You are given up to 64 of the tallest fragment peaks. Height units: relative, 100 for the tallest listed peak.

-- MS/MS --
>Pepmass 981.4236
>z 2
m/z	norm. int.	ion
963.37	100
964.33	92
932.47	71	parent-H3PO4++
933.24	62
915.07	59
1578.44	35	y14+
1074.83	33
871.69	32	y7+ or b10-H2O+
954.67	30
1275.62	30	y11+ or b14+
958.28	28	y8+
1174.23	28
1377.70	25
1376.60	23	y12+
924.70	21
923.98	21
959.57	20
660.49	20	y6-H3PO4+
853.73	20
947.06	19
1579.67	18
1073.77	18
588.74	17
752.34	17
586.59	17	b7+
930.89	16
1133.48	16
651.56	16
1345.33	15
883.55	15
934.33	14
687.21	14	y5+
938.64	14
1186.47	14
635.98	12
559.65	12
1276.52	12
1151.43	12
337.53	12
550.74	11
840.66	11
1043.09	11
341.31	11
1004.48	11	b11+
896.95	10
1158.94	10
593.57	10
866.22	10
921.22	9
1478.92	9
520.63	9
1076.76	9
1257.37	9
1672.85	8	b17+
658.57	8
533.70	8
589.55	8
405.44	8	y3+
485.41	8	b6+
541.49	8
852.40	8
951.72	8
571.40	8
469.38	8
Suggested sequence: AAAAVTTTTTDSLAS[+79.9663]DDDR
Confidence in the match: fairly confident
Other candidates: AAAAVTTTTTDS[+79.9663]LASDDDR, doubtful
The site of the modification is ambiguous.
Modifications: phosphorylation on S15
Molecular formula: C74H125N22O38P
Backbone bonds with an ion: 7 of 18

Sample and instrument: Sample origin: Arabidopsis thaliana. Sample details: strain: Columbia-0; genotype: wild type; time: 10 d growth, 5 min treatment; medium: modified Murashige and Skoog liquid medium with 1% sucrose; extract: soluble fraction, phosphopeptides enriched by TiO2; fraction: SCX fraction 4. MS used: LTQ Orbitrap. MS2 resolution: low (0.5 m/z tolerance).